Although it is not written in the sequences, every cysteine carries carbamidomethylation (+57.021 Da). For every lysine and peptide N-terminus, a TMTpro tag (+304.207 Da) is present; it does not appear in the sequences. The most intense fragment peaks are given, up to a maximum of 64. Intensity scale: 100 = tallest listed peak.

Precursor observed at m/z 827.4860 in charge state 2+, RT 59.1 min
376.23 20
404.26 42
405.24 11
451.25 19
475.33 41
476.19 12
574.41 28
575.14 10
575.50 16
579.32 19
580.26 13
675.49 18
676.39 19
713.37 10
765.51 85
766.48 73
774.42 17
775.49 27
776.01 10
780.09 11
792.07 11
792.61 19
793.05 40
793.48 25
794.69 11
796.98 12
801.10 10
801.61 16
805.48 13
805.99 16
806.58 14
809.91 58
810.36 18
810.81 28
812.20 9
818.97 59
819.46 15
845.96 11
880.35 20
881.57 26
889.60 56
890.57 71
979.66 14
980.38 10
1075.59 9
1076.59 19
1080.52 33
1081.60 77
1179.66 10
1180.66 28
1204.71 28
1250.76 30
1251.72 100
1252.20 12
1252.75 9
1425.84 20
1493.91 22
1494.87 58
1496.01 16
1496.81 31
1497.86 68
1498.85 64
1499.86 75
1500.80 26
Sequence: VAVTVDGEQK
Confidence: confident, 99%
Share of listed intensity explained: 30%
Cleavages seen: 8 of 9
Protein: Phosphoenolpyruvate transferase (fbiA, A0A291Q951)
Protein's organism: Streptomyces formicae
Measured neutral mass: 1652.957 Da
Residues the ladder does not order: G7-E8
Fragment annotation: y1 = 451.25 | y2 = 579.32 | y4 = 765.51 | y5 = 880.35 | y6 = 979.66 | y7 = 1080.52 | y8 = 1179.66 | y9 = 1250.76 | b1 = 404.26 | b2 = 475.33 | b3 = 574.41 | b4 = 675.49 | b5 = 774.42 | b6 = 889.60 | b8 = 1075.59 | a1 = 376.23 | precursor-H2O(2+) = 818.97 | b1 iso1 = 405.24 | b2 iso1 = 476.19

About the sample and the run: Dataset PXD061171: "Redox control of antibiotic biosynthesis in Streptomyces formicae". Sample from Streptomyces formicae. Recorded for this sample: material: whole-cell biomass; medium: SFM agar; time: 5 days growth. The digest was prepared with trypsin. Instrument: Orbitrap Eclipse (fragmentation by CID). Fragments were measured at unit resolution, so match them within 0.5 m/z.